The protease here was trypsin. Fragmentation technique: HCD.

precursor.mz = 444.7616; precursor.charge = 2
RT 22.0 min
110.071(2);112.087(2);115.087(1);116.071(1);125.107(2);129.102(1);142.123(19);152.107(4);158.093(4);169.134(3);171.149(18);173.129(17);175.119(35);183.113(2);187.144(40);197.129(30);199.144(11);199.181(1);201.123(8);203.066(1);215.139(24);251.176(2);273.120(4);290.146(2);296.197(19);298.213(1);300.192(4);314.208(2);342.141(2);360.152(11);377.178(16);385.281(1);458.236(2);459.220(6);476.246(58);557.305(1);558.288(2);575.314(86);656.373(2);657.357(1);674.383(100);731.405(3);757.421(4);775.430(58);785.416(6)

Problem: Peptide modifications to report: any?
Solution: No modification to report.

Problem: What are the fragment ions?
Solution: 175.119 [y1+ +R], 290.146 [y2+ +D], 377.178 [y3+ +S], 476.246 [y4+ +V], 575.314 [y5+ +V], 674.383 [y6+ +V], 775.430 [y7+ +T], 215.139 [b2+ +IT], 314.208 [b3+ +V], 158.093 [y1-NH3+], 273.120 [y2-NH3+], 360.152 [y3-NH3+], 458.236 [y4-H2O+], 459.220 [y4-NH3+], 557.305 [y5-H2O+], 558.288 [y5-NH3+], 656.373 [y6-H2O+], 657.357 [y6-NH3+], 757.421 [y7-H2O+], 197.129 [b2-H2O+], 296.197 [b3-H2O+], 187.144 [a2+], 171.149 [int(VV-CO)], 173.129 [int(TV-CO)], 183.113 [int(TV-H2O)], 199.144 [int(VV)], 201.123 [int(TV)], 203.066 [int(SD)], 298.213 [int(VVV)], 300.192 [int(TVV)], 112.087 [immonium R-NH3]

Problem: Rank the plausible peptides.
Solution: ITVVVSDR
Reliability: firm

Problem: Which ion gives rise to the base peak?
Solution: The peak at m/z 674.383 comes from y6+, that is, the last 6 residues (VVVSDR), charge 1+.